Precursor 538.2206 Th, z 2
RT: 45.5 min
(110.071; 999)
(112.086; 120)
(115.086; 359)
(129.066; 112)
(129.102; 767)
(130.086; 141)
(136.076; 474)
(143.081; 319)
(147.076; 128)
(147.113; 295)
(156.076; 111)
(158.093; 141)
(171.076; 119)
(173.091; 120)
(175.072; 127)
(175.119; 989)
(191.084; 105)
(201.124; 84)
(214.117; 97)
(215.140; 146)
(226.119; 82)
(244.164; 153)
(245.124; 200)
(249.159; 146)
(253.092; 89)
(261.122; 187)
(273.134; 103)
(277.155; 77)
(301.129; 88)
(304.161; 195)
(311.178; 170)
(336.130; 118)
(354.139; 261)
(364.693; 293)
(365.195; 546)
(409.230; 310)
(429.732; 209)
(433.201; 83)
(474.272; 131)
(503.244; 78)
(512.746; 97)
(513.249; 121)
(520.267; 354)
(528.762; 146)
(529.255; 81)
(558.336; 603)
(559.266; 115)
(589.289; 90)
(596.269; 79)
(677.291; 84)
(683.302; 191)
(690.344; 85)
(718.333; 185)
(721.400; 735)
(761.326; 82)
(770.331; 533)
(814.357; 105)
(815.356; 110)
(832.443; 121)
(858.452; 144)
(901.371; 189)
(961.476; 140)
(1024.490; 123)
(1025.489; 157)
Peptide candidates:
- SSMSSYEER 99%
Mods: none
Molecular formula: C42H66N12O19S
Calculated monoisotopic mass: 1074.4288 Da
Backbone bonds with an ion: 7 of 8
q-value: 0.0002
Protein's organism: Mus musculus
Precursor neutral mass: 1074.427 Da
Fragment matches: 175.119 [y1] | 770.331 [y6] | 136.076 [imm Y] | 304.161 [y2] | 683.302 [y5] | 901.371 [y7] | 158.093 [y1-NH3] | 147.076 [a2] | 175.072 [b2] | 112.086 [imm R-NH3] | 433.201 [y3] | 596.269 [y4]

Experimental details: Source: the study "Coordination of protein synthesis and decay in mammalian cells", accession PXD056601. The sample analysed here came from Mus musculus. Digestion was done with trypsin. The spectra come from Orbitrap Exploris 480, and fragmentation was by HCD.